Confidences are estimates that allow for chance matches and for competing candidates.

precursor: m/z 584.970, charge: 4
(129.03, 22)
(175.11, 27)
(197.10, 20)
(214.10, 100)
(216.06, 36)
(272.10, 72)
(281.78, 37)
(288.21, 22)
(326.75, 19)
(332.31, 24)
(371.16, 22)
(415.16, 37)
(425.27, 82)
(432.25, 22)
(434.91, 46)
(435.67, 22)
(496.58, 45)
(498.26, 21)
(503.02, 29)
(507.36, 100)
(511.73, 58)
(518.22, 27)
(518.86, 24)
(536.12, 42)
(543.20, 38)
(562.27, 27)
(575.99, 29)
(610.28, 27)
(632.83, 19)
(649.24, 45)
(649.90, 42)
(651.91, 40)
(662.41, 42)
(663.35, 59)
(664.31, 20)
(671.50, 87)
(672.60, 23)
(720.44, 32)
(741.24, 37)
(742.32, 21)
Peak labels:
129.03: a1+
175.11: y1+
272.10: b4++
281.78: y4++
288.21: y2+
332.31: y5++
371.16: b6-H3PO4++
415.16: b3+
425.27: y3+
518.22: y9++
543.20: b4+
562.27: y4+
575.99: y10++
610.28: y11-H3PO4++
651.91: b9++
663.35: y5+
664.31: y5+ iso1
Peptide matches:
#1 REEQT[Phospho]DT[Phospho]S[Phospho]DGESVTHHIR | 0.65
#2 REEQT[Phospho]DTS[Phospho]DGES[Phospho]VTHHIR | 0.15
#3 REEQT[Phospho]DT[Phospho]SDGES[Phospho]VTHHIR | 0.15
Species: Mus musculus | Precursor neutral mass: 2335.851 Da

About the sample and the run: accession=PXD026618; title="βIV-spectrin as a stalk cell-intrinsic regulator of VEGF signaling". Species sampled: Mus musculus. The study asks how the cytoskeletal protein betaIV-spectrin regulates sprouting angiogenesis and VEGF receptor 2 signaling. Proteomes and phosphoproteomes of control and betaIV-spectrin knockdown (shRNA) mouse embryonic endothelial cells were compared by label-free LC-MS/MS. Sample details: material: endothelial cells; extract: phosphopeptide enrichment, TiO2. Run on Orbitrap Fusion Lumos. Low-resolution MS/MS; allow 0.5 m/z on fragment masses.